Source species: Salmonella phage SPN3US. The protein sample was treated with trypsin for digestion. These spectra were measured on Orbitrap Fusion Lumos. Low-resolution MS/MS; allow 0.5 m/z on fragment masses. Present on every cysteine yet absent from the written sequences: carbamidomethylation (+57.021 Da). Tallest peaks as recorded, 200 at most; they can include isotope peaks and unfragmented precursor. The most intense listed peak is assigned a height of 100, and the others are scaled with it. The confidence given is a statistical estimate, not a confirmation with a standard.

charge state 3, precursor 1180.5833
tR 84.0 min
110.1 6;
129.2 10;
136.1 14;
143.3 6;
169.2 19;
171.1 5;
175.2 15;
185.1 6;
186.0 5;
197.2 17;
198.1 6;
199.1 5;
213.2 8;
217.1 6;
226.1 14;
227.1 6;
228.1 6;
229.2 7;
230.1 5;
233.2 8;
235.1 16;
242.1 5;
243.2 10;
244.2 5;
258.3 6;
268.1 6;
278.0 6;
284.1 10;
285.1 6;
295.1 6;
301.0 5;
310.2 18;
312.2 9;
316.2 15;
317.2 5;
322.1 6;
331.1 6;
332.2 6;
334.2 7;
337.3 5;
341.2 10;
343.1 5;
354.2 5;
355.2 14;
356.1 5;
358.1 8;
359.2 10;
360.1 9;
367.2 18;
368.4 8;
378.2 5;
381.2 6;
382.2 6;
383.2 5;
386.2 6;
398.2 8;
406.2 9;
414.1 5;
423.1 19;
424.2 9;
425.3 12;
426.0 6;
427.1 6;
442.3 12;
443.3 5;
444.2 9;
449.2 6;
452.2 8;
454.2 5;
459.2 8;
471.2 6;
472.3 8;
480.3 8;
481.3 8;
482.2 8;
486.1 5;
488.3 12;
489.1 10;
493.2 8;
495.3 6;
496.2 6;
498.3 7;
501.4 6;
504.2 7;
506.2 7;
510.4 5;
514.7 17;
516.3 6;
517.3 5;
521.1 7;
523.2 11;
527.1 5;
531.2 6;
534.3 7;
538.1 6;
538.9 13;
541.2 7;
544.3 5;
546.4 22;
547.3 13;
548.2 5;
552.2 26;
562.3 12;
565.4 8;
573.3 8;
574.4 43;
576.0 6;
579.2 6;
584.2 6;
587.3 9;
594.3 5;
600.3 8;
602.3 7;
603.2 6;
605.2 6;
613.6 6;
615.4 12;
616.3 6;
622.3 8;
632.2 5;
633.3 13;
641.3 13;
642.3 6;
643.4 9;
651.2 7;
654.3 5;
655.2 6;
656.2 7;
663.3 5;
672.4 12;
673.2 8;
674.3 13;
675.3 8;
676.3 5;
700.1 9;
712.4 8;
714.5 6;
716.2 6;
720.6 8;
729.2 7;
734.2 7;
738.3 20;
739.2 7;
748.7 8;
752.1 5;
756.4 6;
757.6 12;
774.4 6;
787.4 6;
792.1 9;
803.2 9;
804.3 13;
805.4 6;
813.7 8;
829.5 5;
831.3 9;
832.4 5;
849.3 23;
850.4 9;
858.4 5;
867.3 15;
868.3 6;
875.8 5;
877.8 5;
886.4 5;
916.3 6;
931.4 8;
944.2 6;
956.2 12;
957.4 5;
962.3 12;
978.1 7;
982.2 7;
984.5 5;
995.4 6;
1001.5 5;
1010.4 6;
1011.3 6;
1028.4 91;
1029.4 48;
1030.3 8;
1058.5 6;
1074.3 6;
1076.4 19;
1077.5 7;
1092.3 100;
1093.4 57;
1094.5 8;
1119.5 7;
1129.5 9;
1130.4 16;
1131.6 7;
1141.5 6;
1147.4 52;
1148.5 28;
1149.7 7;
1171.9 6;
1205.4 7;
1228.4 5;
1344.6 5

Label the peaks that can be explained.
175.2 y1 +R
322.1 y2 +M[+15.9949]
423.1 y3 +T
552.2 y4 +E
651.2 y5 +V
738.3 y6 +S
867.3 y7 +E
995.4 y8 +Q
1092.3 y9 +P
1205.4 y10 +I
235.1 b2 +HP
449.2 b4 +VD
562.3 b5 +I
633.3 b6 +A
734.2 b7 +T
849.3 b8 +D
425.3 b8²⁺
962.3 b9 +L
1076.4 b10 +N
538.9 b10²⁺
1147.4 b11 +A
574.4 b11²⁺
672.4 b13²⁺ +PV
831.3 b8-H2O
1058.5 b10-H2O
1129.5 b11-H2O
1130.4 b11-NH3
136.1 imm(Y)
739.2 y6 13C
832.4 b8-H2O 13C
850.4 b8 13C
868.3 y7 13C
1077.5 b10 13C
1093.4 y9 13C
1131.6 b11-NH3 13C

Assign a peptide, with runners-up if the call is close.
1. HPVDIATDLNAPVLGLYGGQDTSIPQESVETM[+15.9949]R: 99%

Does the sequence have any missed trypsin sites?
Missed cleavages: none.